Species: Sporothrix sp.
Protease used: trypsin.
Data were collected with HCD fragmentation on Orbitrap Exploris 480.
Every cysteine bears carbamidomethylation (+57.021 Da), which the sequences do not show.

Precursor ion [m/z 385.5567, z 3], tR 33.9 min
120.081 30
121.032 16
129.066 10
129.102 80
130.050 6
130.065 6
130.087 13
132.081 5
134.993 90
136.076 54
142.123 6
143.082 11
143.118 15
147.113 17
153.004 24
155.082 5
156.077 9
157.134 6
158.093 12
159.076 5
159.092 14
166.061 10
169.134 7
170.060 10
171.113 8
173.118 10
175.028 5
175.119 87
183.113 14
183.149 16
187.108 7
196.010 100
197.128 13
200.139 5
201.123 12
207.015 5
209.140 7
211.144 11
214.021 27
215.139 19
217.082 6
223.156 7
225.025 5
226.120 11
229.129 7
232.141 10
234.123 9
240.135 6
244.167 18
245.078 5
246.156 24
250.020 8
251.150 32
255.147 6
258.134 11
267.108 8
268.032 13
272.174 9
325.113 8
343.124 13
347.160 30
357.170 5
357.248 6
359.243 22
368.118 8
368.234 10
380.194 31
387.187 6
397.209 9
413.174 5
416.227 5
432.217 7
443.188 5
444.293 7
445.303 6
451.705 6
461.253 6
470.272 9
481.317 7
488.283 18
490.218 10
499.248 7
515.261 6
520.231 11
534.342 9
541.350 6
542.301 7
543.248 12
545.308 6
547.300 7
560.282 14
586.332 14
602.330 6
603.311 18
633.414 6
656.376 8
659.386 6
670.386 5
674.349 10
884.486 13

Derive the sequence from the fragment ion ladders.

A precursor at m/z 385.5567 with charge 3+ means a neutral mass of 1153.648 Da.

From the C-terminus, the y series, with water plus one proton (19.018) as its origin:
y1 175.119: +156.101 = R
y2 246.156: +71.037 = A
y3 359.243: +113.087 = L/I
y4 488.283: +129.040 = E
y5 603.311: +115.028 = D
y6 674.349: +71.038 = A
y8 884.486: +210.137 = a gap that fits L/I + P (order open)
From the final y ion to the whole peptide (MH+): 270.17 = residues not identified by this step

With a proton (1.007) as the starting point, the b ladder from the N-terminus reads:
b2 143.082: +142.075 = a mass that would fit A + A
b4 368.234: +225.152 = a gap that fits K + P (order open)
b5 481.317: +113.083 = L/I

The complement of y 884.486 lies 128.09 from b 143.082: K
The complement of y 884.486 lies 97.06 from b 368.234: P

Result: [142.075]KPLADELAR, incomplete where a mass is shown. L = Leu or Ile.

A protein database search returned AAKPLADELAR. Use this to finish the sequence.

- AA: calculated 142.074, observed 142.075
Calculated mass 1153.646 Da; observed 1153.648 Da.

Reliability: 0.99
Fragment annotation: y1 (175.119); y2 (246.156); y3 (359.243); y4 (488.283); y5 (603.311); y6 (674.349); y8 (884.486); b2 (143.082); b4 (368.234); b5 (481.317); y1-NH3 (158.093); y2-NH3 (229.129); y4-H2O (470.272); b6-H2O (534.342)